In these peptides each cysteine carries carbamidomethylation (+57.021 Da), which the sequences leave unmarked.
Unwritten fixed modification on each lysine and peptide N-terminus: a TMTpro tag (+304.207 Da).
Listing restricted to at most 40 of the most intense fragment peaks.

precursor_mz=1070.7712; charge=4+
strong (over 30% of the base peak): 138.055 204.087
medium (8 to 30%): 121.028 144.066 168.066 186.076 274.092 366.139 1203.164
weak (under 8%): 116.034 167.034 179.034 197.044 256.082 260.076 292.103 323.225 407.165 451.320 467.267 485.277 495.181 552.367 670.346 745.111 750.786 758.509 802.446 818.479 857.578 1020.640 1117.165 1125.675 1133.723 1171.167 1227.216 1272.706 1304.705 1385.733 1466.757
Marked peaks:
138.055 HexNAc fragment oxonium
204.087 HexNAc oxonium
168.066 HexNAc-2H2O oxonium
186.076 HexNAc-H2O oxonium
366.139 HexHexNAc oxonium
144.066 HexNAc fragment oxonium
1227.216 Y1²⁺
818.479 Y1³⁺
552.367 y2
451.320 y1
750.786 Y0³⁺
758.509 b4
1020.640 b6
1133.723 b7
857.578 b5
1125.675 Y0²⁺
Proposed sequence: LLQVVYLHSNNITK, glycosylated (about 2029 Da of glycan, composition uncertain), taking the precursor as the M+1 isotope peak - good, 90%
Measured neutral mass: 4279.056 Da

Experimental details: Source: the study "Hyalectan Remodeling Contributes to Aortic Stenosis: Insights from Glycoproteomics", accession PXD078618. Species sampled: Homo sapiens. Recorded for this sample: material: aortic valve leaflet; extract: guanidine HCl extract, glycopeptide enriched (HILIC-Z); multiplexed groups: control valve, noncalcified and calcified regions of diseased valve, pooled reference. Proteins were digested with trypsin. Spectra from Orbitrap Ascend, fragmentation method HCD.